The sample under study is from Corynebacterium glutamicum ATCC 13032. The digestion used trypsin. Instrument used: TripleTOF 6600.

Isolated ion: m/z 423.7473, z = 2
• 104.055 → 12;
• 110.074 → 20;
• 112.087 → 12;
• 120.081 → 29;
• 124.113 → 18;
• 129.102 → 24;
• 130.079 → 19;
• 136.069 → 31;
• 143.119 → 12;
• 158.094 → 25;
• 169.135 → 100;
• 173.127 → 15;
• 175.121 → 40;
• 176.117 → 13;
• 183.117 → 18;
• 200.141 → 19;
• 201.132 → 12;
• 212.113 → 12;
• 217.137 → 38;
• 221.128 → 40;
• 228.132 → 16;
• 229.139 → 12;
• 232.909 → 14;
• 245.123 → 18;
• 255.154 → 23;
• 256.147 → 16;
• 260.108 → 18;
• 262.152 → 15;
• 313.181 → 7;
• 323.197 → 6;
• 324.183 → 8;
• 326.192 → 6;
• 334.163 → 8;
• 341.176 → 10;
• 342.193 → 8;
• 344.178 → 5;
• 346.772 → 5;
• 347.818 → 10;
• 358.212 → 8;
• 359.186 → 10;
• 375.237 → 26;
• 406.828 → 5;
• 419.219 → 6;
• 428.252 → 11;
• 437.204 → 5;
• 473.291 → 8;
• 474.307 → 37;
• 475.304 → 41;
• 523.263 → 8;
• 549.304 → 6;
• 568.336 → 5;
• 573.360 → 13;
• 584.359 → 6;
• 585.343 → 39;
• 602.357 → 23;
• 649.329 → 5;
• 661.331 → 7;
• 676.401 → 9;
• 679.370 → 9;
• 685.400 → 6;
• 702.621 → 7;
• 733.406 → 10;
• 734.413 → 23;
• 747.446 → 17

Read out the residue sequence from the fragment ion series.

Converting the precursor at m/z 423.7473 (2+) to neutral mass gives 845.480 Da.

The y series is read from the C-terminus and starts from water plus a proton (19.018):
y1 175.121: +156.103 = R
y2 262.152: +87.031 = S
y3 375.237: +113.085 = L/I
y4 474.307: +99.070 = V
y5 602.357: +128.050 = Q
y6 733.406: +131.049 = M
The gap from the last y ion to the whole peptide (MH+) is 113.08, which corresponds to L/I

Matched to IMQVLSR, 845.479 Da calc. These steps cannot tell L from I.

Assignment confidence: very high, 99%
Matched peaks: 104.055 [Imm-M] | 112.087 [Imm-R-NH3] | 158.094 [y1-NH3] | 175.121 [y1] | 217.137 [a2] | 229.139 [y4-NH3^2+] | 245.123 [y2-NH3] | 262.152 [y2] | 358.212 [y3-NH3] | 375.237 [y3] | 428.252 [int. QVLS] | 474.307 [y4] | 584.359 [y5-H2O] | 585.343 [b5] | 602.357 [y5] | 733.406 [y6]